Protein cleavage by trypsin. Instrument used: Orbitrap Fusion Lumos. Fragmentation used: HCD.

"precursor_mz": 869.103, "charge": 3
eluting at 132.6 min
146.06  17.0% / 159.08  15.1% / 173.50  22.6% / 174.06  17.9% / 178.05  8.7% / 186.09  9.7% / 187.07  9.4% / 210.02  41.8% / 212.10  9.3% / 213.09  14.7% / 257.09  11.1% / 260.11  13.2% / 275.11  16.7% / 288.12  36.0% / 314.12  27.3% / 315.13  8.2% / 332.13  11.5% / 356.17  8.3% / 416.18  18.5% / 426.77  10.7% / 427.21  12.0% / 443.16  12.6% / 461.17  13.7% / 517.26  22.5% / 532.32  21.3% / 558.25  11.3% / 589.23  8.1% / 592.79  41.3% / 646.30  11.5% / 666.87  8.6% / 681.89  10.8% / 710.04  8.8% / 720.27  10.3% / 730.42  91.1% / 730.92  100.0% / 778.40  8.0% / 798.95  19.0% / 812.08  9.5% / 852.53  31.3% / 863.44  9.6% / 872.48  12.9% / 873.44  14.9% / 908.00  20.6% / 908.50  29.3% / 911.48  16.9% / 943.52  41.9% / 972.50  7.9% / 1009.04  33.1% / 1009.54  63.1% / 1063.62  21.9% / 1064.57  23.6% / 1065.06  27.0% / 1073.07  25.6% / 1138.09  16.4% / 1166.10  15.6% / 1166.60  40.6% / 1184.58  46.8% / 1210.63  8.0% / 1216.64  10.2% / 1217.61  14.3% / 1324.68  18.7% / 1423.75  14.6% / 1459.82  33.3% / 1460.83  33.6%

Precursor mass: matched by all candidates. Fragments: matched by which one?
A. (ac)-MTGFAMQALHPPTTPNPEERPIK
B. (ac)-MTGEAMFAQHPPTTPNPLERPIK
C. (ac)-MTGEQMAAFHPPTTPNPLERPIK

Option C. A count of matched b and y ions gives 5 for A, 15 for B and 21 for C.

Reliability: 0.99
Annotated peaks: y13 2+ M+1 at 730.92, y13 2+ at 730.42, y18 2+ M+1 at 1009.54, y17 2+ at 943.52, y21 2+ M+1 at 1166.60, internal TGE at 288.12, y13 M+1 at 1460.83, y13 at 1459.82, y18 2+ at 1009.04, y7 at 852.53, y16 2+ M+1 at 908.50, b3-H2O at 314.12, y19 2+ at 1073.07, y9 at 1063.62, y9 2+ at 532.32, y16 2+ at 908.00, y14 2+ at 798.95, internal TGEQ at 416.18, b1 at 174.06, a1 at 146.06, b2 at 275.11, y21 2+ at 1166.10, internal TG at 159.08, b4 at 461.17, internal QM at 260.11, y15 2+ at 872.48, b4-H2O at 443.16, internal AAFH at 427.21, b3 at 332.13, b2-H2O at 257.09, y12 2+ at 681.89, y7 2+ at 426.77, b6 at 720.27, y22 2+ at 1216.64, parent-NH3 3+ at 863.44, internal GE at 187.07, internal PN at 212.10, internal AFH at 356.17, b5 at 589.23